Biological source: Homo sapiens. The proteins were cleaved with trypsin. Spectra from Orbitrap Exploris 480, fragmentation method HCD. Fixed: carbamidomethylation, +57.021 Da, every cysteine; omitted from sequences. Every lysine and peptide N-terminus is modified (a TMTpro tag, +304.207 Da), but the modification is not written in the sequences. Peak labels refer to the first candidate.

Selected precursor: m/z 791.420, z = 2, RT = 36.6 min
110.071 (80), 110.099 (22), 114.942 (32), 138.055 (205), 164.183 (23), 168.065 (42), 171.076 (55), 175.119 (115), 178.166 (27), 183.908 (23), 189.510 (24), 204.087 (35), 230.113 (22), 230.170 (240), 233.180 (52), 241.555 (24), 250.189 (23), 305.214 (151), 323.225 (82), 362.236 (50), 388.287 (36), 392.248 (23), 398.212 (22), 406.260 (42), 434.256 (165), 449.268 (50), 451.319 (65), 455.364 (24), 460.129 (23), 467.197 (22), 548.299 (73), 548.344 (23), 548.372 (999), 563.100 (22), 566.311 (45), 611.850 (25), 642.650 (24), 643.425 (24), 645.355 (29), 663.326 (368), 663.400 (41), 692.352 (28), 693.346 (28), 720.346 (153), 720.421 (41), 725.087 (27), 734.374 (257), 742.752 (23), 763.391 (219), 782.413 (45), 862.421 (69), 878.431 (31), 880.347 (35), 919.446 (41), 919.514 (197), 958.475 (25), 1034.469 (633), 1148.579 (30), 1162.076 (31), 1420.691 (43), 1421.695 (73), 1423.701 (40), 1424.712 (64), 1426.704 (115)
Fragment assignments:
m/z 548.372: y2+
m/z 1034.469: b9+
m/z 663.326: b4+
m/z 919.514: y7+
m/z 434.256: b1+
m/z 720.346: b5+
m/z 305.214: whole tag
m/z 548.299: b3+
m/z 862.421: b7+
m/z 451.319: y1+
m/z 782.413: precursor-H2O++
m/z 406.260: a1+
m/z 663.400: y3+
m/z 919.446: b8+
m/z 720.421: y4+
m/z 1148.579: y10+
m/z 692.352: a5+
Sequence: EGGDGAAGDPK, probability 99%
PTMs: only the fixed ones; Elemental formula: C54[13C]14H110N14[15N]4O24; Calculated monoisotopic mass: 1580.8291 Da; Bonds covered: 8 of 10; Protein: 28 kDa heat- and acid-stable phosphoprotein (PDAP1, Q13442); Protein positions: 42-52; Organism: Homo sapiens; Observed mass: 1580.825 Da